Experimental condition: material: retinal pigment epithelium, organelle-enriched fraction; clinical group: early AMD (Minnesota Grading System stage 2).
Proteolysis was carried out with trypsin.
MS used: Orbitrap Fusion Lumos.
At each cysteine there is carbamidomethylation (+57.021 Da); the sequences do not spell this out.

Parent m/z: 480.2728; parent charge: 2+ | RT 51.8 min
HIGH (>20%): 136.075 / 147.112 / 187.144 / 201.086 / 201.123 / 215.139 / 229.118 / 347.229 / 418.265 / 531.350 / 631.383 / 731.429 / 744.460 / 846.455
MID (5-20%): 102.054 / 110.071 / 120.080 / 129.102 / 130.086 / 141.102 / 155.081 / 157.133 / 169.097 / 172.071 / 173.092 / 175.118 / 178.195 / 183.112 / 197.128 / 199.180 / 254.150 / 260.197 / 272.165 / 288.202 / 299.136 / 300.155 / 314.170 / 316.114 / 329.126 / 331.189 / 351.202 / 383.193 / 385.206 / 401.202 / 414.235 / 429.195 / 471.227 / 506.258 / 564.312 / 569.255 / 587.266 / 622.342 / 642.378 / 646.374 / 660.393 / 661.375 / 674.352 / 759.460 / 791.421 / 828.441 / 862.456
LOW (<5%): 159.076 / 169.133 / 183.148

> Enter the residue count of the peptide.
Peptide length = 9 residues.

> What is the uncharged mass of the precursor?
By the relation M = (m/z − 1.00728) × 2, M is 958.531 Da.

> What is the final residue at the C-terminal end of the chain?
Lysine, i.e. K.

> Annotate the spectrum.
147.112: y1; 260.197: y2; 347.229: y3; 418.265: y4; 531.350: y5; 660.393: y6; 731.429: y7; 846.455: y8; 229.118: b2; 300.155: b3; 429.195: b4; 129.102: y1-H2O; 130.086: y1-NH3; 642.378: y6-H2O; 828.441: y8-H2O; 201.123: a2; 401.202: a4; 159.076: internal AS; 173.092: internal AE-CO; 201.086: internal AE; 314.170: internal AEI; 316.114: internal DAE; 385.206: internal AEIA; 102.054: immonium E

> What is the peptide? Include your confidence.
IDAEIASLK (secure)